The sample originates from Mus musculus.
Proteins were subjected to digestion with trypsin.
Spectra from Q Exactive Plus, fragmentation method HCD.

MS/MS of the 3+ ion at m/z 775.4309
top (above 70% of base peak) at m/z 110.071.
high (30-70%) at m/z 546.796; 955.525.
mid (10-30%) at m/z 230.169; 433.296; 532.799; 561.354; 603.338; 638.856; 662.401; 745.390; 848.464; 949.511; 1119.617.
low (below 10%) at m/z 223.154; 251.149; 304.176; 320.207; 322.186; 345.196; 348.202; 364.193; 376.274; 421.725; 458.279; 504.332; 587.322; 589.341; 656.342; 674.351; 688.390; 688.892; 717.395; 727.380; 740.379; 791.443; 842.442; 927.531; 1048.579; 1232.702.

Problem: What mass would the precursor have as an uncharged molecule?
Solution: 2323.271 Da. Working: subtract the proton mass 1.00728 from the m/z, then multiply by 3.

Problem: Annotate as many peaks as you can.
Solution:
mz,ion
376.274,y1 +K(tmt)
433.296,y2 +G
504.332,y3 +A
561.354,y4 +G
662.401,y5 +T
791.443,y6 +E
848.464,y7 +G
949.511,y8 +T
1048.579,y9 +V
1119.617,y10 +A
1232.702,y11 +I
345.196,b1 +(tmt)-D
458.279,b2 +I
587.322,b3 +E
674.351,b4 +S
745.390,b5 +A
842.442,b6 +P
955.525,b7 +L
546.796,b8 2+ +H
603.338,b9 2+ +I
638.856,b10 2+ +A
688.390,b11 2+ +V
656.342,b4-H2O
727.380,b5-H2O
717.395,a5
927.531,a7
223.154,internal LH-CO
251.149,internal LH
322.186,internal HIA
348.202,internal PLH
110.071,H immonium
230.169,cleaved tag
688.892,b11 2+ 13C

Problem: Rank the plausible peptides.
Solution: (tmt)-DIESAPLHIAVTGETGAGK(tmt) (prob. 99%)

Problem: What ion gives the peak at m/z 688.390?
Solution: The peak at m/z 688.390 is b11 2+: the first 11 residues (DIESAPLHIAV), charge 2+.